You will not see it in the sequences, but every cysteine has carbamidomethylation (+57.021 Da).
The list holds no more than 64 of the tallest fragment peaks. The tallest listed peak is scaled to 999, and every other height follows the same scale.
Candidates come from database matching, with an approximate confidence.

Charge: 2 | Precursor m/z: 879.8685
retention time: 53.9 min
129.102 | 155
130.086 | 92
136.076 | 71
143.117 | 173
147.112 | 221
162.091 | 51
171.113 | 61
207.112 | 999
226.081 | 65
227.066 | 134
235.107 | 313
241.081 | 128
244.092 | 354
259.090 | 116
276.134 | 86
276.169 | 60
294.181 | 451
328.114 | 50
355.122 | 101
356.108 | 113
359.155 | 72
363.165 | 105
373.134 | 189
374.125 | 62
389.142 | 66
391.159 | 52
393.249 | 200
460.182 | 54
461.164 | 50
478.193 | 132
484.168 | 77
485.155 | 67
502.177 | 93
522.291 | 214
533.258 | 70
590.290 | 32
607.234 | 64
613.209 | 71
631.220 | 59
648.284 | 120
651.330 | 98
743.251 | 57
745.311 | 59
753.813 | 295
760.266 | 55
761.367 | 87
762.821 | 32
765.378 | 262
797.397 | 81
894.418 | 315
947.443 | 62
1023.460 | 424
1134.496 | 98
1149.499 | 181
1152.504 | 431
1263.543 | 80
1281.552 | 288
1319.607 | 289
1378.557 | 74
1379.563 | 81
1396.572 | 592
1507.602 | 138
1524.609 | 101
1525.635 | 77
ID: SFQDEEEENEEVFK - very high, 99%
Share of listed intensity explained: 75%
Cleavages seen: 12 of 13
Protein's organism: Homo sapiens
Order taken from the database: S1-F2
Fragment assignments: 129.102 = y1-H2O, 130.086 = y1-NH3, 147.112 = y1, 207.112 = a2, 235.107 = b2, 241.081 = int(EE-H2O), 244.092 = int(QD), 259.090 = int(EE), 276.134 = int(FQ), 276.169 = y2-H2O, 294.181 = y2, 355.122 = int(QDE-H2O), 363.165 = b3, 373.134 = int(QDE), 391.159 = int(FQD), 393.249 = y3, 460.182 = b4-H2O, 461.164 = b4-NH3, 478.193 = b4, 502.177 = int(QDEE), 522.291 = y4, 607.234 = b5, 651.330 = y5, 753.813 = y12-H2O++, 762.821 = y12++, 765.378 = y6, 894.418 = y7, 1023.460 = y8, 1134.496 = y9-H2O, 1152.504 = y9, 1263.543 = y10-H2O, 1281.552 = y10, 1378.557 = y11-H2O, 1379.563 = y11-H2O 13C, 1396.572 = y11, 1507.602 = y12-NH3

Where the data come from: Sample: Homo sapiens. Recorded for this sample: strain: K562; treatment: none (nuclear proteome); extract: nuclear extract, FASP digest; method: label-free, SAX fractionation; fraction: SAX pH 3. Ions fragmented via HCD.